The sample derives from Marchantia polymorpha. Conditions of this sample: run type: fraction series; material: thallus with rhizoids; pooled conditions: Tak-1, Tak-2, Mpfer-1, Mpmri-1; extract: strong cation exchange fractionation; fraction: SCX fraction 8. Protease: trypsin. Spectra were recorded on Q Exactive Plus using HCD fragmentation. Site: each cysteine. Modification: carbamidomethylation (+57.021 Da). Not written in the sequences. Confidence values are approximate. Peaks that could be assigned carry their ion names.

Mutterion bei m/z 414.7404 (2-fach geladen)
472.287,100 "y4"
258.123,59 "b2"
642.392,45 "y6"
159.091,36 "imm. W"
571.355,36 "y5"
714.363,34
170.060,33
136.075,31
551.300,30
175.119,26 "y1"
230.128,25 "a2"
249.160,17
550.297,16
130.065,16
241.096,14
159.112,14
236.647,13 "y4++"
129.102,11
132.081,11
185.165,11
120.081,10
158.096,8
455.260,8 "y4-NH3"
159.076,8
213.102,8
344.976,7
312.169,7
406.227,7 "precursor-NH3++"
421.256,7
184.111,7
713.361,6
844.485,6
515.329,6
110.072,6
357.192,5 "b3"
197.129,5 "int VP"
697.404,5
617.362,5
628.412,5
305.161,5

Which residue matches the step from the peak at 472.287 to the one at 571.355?
With a residue mass of 99.068, valine (V) matches the gap of 99.068.

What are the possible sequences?
#1 WAVPVTR: 99%